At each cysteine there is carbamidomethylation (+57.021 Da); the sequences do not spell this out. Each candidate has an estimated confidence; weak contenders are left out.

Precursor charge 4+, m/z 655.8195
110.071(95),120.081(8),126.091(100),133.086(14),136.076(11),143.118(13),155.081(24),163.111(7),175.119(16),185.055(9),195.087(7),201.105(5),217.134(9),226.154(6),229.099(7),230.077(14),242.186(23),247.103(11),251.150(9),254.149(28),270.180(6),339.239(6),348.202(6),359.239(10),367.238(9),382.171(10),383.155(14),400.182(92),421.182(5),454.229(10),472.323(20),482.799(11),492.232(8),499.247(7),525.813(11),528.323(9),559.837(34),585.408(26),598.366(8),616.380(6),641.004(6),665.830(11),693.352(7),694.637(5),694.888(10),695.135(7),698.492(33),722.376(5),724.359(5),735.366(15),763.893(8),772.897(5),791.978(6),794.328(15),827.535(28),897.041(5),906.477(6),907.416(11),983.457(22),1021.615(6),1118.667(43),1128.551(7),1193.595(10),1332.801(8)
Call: DHPDLTDLPFPMLADSK[Acetyl]HELMR
ID confidence: 0.60
Other contenders: none
Observed mass: 2619.249 Da
Annotation:
110.071(95) = H immonium,120.081(8) = F immonium,126.091(100) = K(ac)-NH3 immonium,133.086(14) = ?,136.076(11) = ?,143.118(13) = K(ac) immonium,155.081(24) = ?,163.111(7) = ?,175.119(16) = y_1,185.055(9) = ?,195.087(7) = ?,201.105(5) = ?,217.134(9) = ?,226.154(6) = ?,229.099(7) = ?,230.077(14) = ?,242.186(23) = ?,247.103(11) = ?,251.150(9) = ?,254.149(28) = ?,270.180(6) = ?,339.239(6) = ?,348.202(6) = ?,359.239(10) = ?,367.238(9) = ?,382.171(10) = ?,383.155(14) = ?,400.182(92) = ?,421.182(5) = ?,454.229(10) = ?,472.323(20) = ?,482.799(11) = ?,492.232(8) = ?,499.247(7) = ?,525.813(11) = ?,528.323(9) = ?,559.837(34) = ?,585.408(26) = ?,598.366(8) = ?,616.380(6) = ?,641.004(6) = ?,665.830(11) = ?,693.352(7) = ?,694.637(5) = ?,694.888(10) = ?,695.135(7) = ?,698.492(33) = ?,722.376(5) = ?,724.359(5) = ?,735.366(15) = y_12++,763.893(8) = ?,772.897(5) = ?,791.978(6) = ?,794.328(15) = b_7,827.535(28) = ?,897.041(5) = ?,906.477(6) = ?,907.416(11) = b_8,983.457(22) = ?,1021.615(6) = ?,1118.667(43) = ?,1128.551(7) = y_9,1193.595(10) = ?,1332.801(8) = ?

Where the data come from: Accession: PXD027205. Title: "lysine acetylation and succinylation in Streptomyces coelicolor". Derived from Streptomyces coelicolor. The study maps lysine acetylation and succinylation in Streptomyces coelicolor and tests how deleting the sirtuin-type deacylases CobB1 and CobB2 changes them. Wild type was profiled for the acetylome, and wild type, ∆SccobB1 and ∆SccobB2 were quantified in three biological replicates after antibody enrichment of acetylated or succinylated peptides. Recorded for this sample: strain: M145; material: mycelium cells; medium: TSB with 50 mM glucose; time: log phase, 2 days. Proteolytic enzyme: trypsin. Which instrument and fragmentation? Q Exactive HF-X and HCD.